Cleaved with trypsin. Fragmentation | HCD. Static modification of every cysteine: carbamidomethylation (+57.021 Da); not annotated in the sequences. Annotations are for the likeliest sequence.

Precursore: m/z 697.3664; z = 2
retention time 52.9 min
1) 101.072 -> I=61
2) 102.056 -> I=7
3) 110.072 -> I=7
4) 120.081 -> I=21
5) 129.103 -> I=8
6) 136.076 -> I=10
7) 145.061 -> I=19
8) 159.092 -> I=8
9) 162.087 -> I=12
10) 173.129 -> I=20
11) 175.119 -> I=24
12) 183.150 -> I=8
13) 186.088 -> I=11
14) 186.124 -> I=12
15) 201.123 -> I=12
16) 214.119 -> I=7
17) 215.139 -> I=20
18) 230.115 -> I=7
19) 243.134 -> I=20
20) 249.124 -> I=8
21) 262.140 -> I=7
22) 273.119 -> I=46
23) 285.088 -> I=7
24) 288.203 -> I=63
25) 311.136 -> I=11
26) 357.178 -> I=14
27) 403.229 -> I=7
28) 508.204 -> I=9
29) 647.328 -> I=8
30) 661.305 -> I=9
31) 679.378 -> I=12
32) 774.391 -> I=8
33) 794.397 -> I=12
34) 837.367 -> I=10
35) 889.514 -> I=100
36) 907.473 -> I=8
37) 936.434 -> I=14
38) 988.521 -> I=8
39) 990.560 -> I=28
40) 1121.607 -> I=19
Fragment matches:
  101.072 imm Q
  136.076 imm Y
  145.061 b2
  175.119 y1
  186.088 int GQ
  273.119 b3
  288.203 y2
  403.229 y3
  679.378 y5
  889.514 y7
  990.560 y8
  1121.607 y9
Possible identities:
1. SGQMTPIYIDLR, high
PTMs: none
Explained intensity: 57%
Backbone bonds with an ion: 8 of 11
Measured neutral mass: 1392.718 Da
Residues the ladder does not order: S1-G2, P6-I7, Y8-I9
Likely interfering peptide: IENVVTEVMDDK, charge 2, m/z 696.34; its peaks: b2 243.134, y2 262.140, b3 357.178, y4 508.204, y7 837.367, y8 936.434